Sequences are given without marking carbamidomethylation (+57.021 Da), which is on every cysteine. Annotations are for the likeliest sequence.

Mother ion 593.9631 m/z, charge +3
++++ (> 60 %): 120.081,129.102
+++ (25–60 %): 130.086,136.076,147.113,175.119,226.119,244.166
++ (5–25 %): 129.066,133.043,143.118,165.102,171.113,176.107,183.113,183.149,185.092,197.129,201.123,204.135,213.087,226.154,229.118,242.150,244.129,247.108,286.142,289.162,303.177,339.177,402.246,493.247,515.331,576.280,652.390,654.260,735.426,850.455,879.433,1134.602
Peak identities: 129.066 [b_2] | 175.119 [y_1] | 242.150 [b_3] | 289.162 [y_2] | 402.246 [y_3] | 515.331 [y_4] | 652.390 [y_5] | 735.426 [y_6-CH4SO] | 850.455 [y_7-CH4SO] | 1134.602 [y_10-CH4SO]
Rank 1: AGLDPQNGIDM[Oxidation]HLLNR - strong
Molecular formula: C74H122N24O25S; Share of listed intensity explained: 21%; Backbone bonds with an ion: 7 of 15; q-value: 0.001; Protein's organism: Treponema denticola; Residues the ladder does not order: A1-G2, D4-M11

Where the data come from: Source organism: Treponema denticola ATCC 35405. Sample conditions: strain: ATCC 35405. Digestion of the proteins employed trypsin. Instrument = Q Exactive; fragmentation = HCD.